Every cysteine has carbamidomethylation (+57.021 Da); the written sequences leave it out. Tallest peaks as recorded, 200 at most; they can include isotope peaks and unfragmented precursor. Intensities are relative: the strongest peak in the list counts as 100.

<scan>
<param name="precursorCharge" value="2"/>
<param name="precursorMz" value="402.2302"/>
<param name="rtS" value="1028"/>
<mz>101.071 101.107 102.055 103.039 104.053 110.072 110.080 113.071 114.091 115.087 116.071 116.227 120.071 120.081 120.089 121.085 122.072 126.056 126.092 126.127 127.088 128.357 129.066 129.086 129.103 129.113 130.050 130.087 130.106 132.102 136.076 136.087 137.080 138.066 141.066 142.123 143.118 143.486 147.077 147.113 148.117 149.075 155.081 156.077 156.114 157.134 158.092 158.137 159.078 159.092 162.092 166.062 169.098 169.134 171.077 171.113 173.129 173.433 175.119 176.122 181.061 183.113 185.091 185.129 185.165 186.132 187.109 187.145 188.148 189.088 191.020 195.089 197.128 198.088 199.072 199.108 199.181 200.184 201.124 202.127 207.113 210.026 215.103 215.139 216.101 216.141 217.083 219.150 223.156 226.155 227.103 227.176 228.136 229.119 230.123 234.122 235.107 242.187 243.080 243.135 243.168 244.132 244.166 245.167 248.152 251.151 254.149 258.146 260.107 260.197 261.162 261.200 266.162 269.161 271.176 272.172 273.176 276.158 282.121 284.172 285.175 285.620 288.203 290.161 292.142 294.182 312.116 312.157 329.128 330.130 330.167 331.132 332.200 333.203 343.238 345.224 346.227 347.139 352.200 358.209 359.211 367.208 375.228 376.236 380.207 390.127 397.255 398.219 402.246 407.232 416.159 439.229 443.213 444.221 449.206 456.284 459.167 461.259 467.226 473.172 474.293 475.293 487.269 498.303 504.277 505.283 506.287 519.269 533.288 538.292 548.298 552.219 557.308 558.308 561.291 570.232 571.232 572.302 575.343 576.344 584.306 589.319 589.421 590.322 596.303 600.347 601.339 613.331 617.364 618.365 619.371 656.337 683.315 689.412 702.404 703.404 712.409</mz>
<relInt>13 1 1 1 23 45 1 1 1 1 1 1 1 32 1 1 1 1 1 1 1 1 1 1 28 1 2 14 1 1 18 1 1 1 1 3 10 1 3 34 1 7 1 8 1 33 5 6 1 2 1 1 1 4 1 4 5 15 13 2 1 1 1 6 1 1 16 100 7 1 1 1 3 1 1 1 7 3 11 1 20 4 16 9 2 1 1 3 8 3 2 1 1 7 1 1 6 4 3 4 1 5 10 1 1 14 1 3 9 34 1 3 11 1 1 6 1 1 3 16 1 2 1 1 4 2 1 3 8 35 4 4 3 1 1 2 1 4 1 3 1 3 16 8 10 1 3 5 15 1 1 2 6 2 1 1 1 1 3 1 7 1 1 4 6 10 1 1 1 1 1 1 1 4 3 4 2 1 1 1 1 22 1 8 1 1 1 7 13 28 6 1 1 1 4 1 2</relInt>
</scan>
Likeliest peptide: TLDVDLK
Confidence in the match: high, 99%
PTMs: none; Chemical formula: C35H62N8O13; Precursor mass error: +2.8 ppm; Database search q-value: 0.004; Measured neutral mass: 802.446 Da
Fragment annotation:
ion	m/z
imm. K	101.107
y1-H2O	129.103
y1-NH3	130.087
y1	147.113
y1 isotope	148.117
a2	187.145
a2 isotope	188.148
b2-H2O	197.128
b2	215.139
b2 isotope	216.141
y2-H2O	242.187
y2-NH3	243.168
y2	260.197
y2 isotope	261.200
b3-H2O	312.157
int(DVD)	330.130
b3	330.167
int(DVD) isotope	331.132
y3	375.228
int(LDVD)	443.213
int(LDVD) isotope	444.221
y4-H2O	456.284
y4	474.293
y4 isotope	475.293
y5	589.319
y5 isotope	590.322
y6	702.404
y6 isotope	703.404

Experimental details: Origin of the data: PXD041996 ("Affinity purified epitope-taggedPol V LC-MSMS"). Sample from Arabidopsis thaliana. Conditions of this sample: strain: T87 cell line; material: cultured cells; genotype: stably expressing 3xFLAG-10xHis-NRPE1 and GFP; extract: anti-FLAG affinity purified Pol V complex; medium: JPL3 medium. The digestion used trypsin. The mass spectrometer used was Q Exactive, with HCD as the fragmentation method.